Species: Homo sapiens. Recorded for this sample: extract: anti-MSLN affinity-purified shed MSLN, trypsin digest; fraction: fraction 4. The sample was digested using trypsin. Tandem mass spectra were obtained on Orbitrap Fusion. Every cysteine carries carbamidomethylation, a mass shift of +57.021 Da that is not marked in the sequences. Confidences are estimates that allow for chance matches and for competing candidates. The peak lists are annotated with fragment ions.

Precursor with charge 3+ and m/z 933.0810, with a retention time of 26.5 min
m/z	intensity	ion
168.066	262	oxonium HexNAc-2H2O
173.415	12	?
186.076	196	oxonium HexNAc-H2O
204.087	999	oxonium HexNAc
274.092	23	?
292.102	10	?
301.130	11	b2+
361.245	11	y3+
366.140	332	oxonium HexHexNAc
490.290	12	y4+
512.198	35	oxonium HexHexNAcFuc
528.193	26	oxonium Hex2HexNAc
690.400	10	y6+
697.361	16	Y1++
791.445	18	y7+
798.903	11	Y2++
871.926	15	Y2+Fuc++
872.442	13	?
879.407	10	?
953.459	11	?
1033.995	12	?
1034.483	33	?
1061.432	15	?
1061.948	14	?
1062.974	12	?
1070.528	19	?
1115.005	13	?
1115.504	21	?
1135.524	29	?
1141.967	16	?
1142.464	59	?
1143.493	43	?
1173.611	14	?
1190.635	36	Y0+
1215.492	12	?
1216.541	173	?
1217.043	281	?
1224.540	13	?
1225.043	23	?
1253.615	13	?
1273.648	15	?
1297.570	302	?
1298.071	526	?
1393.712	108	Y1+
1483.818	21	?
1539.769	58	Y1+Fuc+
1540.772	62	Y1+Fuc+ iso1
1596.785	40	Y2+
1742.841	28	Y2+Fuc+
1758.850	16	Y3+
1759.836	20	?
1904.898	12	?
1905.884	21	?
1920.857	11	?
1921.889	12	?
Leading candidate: WNVTSLETLK, glycosylated (about 1607 Da of glycan, composition uncertain)
How sure: 90%
Measured neutral mass: 2796.221 Da